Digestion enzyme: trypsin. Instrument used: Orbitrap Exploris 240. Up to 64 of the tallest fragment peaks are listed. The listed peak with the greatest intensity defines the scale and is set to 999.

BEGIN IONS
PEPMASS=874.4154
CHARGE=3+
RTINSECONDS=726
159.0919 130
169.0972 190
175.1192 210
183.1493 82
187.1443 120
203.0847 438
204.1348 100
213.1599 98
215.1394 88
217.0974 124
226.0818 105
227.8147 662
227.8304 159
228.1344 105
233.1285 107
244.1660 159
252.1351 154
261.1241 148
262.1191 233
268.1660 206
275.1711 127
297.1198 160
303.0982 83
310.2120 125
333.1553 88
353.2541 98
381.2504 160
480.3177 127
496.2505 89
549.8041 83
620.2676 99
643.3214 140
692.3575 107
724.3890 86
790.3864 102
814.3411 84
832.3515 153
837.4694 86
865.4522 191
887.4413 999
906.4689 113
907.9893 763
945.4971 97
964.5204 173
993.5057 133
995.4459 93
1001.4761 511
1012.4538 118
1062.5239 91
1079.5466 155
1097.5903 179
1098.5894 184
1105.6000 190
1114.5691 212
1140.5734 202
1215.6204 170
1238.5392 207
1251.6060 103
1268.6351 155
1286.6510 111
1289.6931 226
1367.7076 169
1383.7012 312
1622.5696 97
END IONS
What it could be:
- DYKPYAAGENEPATLNPFFTGYR - 99%
Elemental formula: C121H169N29O37 | Calculated monoisotopic mass: 2620.2234 Da | Explained intensity: 30% | Bonds covered: 11 of 22 | Order not shown by the fragments: D1-E9, N10-E11, T20-Y22
Ion assignments: 175.1192: y1 | 496.2505: y4 | 643.3214: y5 | 692.3575: y12++ | 790.3864: y6 | 887.4413: y7 | 995.4459: b9 | 1001.4761: y8 | 1114.5691: y9 | 1215.6204: y10 | 1238.5392: b11 | 1268.6351: y11-H2O | 1286.6510: y11 | 1383.7012: y12